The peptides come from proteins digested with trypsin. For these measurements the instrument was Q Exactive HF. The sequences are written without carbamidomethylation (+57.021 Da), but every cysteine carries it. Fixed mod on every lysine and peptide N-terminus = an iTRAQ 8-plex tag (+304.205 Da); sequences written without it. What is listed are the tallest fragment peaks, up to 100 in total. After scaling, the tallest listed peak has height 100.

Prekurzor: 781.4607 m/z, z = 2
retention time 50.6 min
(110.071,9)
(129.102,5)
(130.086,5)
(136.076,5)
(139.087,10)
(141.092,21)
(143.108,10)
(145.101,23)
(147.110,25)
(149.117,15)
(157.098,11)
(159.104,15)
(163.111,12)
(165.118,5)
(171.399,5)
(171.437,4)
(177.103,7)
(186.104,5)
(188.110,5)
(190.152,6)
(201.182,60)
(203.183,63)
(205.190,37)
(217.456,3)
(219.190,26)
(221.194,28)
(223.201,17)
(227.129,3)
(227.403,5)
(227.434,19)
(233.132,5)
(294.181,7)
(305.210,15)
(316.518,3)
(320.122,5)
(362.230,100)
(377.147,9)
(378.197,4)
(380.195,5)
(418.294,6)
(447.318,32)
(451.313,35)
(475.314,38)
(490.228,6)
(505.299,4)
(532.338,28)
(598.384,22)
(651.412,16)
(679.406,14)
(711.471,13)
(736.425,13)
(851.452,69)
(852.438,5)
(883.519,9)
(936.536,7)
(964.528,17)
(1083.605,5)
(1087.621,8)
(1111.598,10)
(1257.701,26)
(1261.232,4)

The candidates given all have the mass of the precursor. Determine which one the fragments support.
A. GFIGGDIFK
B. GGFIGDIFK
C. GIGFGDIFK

C

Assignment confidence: 0.99
Explained peaks:
451.313  y1
598.384  y2
711.471  y3
883.519  y5
1087.621  y7
362.230  b1
475.314  b2
532.338  b3
679.406  b4
736.425  b5
851.452  b6
964.528  b7
1111.598  b8
447.318  a2
651.412  a4
936.536  a7
1083.605  a8
320.122  internal FGD
377.147  internal GFGD
305.210  cleaved tag